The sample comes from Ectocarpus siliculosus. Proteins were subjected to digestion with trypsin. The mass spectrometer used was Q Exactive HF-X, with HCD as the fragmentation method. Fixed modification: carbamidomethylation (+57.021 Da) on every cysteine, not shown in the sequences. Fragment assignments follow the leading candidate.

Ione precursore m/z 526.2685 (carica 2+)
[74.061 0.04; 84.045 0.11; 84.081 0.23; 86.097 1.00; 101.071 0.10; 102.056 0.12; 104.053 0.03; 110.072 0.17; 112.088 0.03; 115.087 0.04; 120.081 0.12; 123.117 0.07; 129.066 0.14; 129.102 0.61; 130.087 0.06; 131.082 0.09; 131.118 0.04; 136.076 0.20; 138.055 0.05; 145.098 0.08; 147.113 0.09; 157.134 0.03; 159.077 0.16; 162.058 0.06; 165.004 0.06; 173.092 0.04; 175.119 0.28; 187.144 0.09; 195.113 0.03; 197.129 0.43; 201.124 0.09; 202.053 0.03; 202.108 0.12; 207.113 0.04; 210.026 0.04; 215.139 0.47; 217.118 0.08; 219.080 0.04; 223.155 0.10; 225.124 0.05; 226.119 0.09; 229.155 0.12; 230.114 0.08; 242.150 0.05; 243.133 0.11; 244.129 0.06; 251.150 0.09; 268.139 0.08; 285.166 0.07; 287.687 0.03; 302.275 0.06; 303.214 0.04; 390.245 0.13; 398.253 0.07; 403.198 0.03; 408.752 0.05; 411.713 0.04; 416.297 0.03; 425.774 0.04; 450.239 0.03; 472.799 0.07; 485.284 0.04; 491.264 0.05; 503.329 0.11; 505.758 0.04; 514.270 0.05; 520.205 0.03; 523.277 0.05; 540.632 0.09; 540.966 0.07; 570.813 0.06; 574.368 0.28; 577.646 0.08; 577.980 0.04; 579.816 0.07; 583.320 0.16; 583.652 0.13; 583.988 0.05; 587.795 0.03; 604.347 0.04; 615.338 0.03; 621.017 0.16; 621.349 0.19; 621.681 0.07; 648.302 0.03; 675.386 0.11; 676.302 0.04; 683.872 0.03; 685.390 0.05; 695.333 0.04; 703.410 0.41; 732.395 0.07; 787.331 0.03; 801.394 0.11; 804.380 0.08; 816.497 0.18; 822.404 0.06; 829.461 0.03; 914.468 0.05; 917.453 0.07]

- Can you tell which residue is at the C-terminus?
  K = lysine.

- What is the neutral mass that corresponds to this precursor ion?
  1050.522 Da, which is the difference m/z − 1.00728 multiplied by 2.

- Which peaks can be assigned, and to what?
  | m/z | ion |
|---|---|
| 86.097 | Imm-L/I |
| 129.102 | y1-H2O |
| 84.081 | Imm-K-NH3 |
| 159.077 | b2 |
| 675.386 | y7 |
| 147.113 | y1 |
| 131.082 | a2 |
| 230.114 | b3 |
| 130.087 | y1-NH3 |
| 491.264 | y5 |
| 604.347 | y6 |
| 411.713 | y8^2 |
| 104.053 | Imm-M |
| 829.461 | y9-CH4SO |
| 403.198 | y4-NH3 |

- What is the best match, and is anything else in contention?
  1) SAAM(+15.99)AIAAAMK (confidence 0.99)

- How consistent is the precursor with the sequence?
  Compared with the calculated m/z (526.2674), the error amounts to +2.1 ppm.

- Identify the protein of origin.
  Uncharacterized protein (Esi_0022_0051, D8LID8), residues 108 to 118.

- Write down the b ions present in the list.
  b2 and b3.